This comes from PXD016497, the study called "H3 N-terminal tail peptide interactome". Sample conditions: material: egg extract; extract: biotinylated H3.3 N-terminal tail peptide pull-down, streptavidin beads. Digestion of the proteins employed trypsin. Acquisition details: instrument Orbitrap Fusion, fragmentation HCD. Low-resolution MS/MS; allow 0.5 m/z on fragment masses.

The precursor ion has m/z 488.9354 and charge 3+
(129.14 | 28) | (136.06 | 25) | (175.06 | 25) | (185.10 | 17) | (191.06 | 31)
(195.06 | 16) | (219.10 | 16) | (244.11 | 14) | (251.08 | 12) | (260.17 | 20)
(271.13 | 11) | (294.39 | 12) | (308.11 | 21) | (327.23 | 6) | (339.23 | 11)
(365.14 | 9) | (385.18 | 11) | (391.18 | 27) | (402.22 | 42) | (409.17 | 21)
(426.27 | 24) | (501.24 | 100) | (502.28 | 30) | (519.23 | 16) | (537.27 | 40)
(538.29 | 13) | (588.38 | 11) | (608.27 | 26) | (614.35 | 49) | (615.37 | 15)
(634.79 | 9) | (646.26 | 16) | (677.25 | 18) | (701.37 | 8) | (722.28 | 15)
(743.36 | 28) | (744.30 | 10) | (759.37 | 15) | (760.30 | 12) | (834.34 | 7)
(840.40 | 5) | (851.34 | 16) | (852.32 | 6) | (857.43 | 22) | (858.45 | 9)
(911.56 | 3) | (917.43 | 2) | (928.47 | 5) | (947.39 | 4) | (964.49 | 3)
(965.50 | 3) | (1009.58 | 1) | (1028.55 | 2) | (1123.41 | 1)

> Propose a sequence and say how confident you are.
HGITQANELVNLR
Certainty: secure

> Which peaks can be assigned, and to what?
501.24 y4
614.35 y5
402.22 y3
537.27 b5
502.28 y4 13C
743.36 y6
391.18 b4-H2O
608.27 b6
175.06 y1
426.27 b8++
857.43 y7
409.17 b4
308.11 b3
519.23 b5-H2O
195.06 b2
851.34 b8
646.26 b12++
615.37 y5 13C
722.28 b7
538.29 b5 13C
251.08 y4++
385.18 y3-NH3
271.13 y2-NH3
744.30 y6 13C
858.45 y7 13C
834.34 b8-NH3
852.32 b8 13C
840.40 y7-NH3
928.47 y8
947.39 b9-NH3
911.56 y8-NH3
964.49 b9

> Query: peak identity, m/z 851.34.
The peak at m/z 851.34 belongs to b8, i.e. the first 8 residues (HGITQANE), charge 1+.

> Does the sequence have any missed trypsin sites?
Zero missed sites.

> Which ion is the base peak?
mz=501.24; ion=y4; description=the last 4 residues (VNLR), charge 1+

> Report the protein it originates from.
Exportin-2 (cse1l.S, A0A1L8ELC5), residues 446 to 458.